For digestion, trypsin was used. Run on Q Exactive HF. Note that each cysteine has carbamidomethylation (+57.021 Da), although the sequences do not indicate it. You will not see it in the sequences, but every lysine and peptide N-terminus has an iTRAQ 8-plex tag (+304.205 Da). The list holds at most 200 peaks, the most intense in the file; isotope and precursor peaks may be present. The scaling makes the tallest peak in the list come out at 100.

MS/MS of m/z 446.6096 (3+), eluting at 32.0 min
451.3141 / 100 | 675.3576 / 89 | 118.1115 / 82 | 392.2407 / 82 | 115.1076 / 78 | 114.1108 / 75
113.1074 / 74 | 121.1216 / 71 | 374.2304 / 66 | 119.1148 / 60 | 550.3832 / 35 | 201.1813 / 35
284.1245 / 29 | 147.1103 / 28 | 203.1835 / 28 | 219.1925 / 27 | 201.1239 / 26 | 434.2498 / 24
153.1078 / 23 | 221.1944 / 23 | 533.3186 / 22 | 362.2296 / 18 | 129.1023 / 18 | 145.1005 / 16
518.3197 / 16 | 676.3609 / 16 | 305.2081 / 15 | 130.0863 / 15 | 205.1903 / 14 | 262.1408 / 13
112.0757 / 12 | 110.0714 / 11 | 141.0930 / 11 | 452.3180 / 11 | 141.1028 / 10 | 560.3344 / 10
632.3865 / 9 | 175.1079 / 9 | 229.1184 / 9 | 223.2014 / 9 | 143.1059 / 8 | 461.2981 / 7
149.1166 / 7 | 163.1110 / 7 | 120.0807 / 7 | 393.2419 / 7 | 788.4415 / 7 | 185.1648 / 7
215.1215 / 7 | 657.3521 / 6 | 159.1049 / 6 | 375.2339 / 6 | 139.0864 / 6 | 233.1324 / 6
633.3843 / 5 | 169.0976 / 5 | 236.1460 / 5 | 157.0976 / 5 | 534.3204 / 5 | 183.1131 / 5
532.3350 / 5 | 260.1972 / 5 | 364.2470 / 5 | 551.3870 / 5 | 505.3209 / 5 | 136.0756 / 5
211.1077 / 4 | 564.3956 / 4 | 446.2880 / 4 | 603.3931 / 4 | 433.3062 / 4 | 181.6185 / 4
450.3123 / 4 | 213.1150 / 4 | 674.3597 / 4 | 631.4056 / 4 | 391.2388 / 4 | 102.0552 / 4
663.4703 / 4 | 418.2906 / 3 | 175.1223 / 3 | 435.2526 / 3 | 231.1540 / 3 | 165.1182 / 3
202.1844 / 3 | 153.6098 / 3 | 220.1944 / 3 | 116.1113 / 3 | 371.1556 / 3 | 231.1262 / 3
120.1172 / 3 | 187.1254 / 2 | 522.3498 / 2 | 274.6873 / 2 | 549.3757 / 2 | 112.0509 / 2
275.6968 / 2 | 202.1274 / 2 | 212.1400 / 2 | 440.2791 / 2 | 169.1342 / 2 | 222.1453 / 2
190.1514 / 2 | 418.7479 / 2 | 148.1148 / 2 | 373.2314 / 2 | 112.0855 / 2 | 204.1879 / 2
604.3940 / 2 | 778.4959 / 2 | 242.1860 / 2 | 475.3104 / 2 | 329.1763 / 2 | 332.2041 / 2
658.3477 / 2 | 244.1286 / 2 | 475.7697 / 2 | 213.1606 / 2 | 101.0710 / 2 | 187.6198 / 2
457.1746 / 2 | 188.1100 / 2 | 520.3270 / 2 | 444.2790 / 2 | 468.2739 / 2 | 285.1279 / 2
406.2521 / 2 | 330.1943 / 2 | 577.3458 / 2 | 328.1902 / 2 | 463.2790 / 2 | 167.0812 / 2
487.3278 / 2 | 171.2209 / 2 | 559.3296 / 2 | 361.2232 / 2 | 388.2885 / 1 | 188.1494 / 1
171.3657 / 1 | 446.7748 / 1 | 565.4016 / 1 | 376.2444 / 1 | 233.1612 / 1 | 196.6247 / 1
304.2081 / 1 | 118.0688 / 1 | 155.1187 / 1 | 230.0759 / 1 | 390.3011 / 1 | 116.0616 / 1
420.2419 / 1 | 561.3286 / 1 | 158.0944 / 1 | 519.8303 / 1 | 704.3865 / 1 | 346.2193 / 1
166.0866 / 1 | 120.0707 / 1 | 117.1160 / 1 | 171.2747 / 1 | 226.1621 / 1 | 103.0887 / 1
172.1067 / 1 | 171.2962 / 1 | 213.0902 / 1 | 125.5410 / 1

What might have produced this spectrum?
SPADIVK
Reliability: probable

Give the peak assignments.
m/z 451.3141: y1
m/z 226.1621: y1++
m/z 550.3832: y2
m/z 275.6968: y2++
m/z 663.4703: y3
m/z 778.4959: y4
m/z 392.2407: b1
m/z 560.3344: b3
m/z 675.3576: b4
m/z 788.4415: b5
m/z 433.3062: y1-H2O
m/z 657.3521: b4-H2O
m/z 364.2470: a1
m/z 461.2981: a2
m/z 532.3350: a3
m/z 284.1245: int. PAD
m/z 113.1074: reporter ion
m/z 114.1108: reporter ion
m/z 115.1076: reporter ion
m/z 116.1113: reporter ion
m/z 117.1160: reporter ion
m/z 118.1115: reporter ion
m/z 119.1148: reporter ion
m/z 120.1172: reporter ion
m/z 121.1216: reporter ion
m/z 285.1279: int. PAD M+1
m/z 393.2419: b1 M+1
m/z 452.3180: y1 M+1
m/z 551.3870: y2 M+1
m/z 676.3609: b4 M+1

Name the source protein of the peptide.
Calcium binding protein 39 (CAB39, A0A452FY20), residues 11 to 17.

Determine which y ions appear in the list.
y1, y2, y3 and y4.

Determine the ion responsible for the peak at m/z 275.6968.
Identity of m/z 275.6968: y2++ - the last 2 residues (VK), charge 2+.

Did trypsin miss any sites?
No site was missed.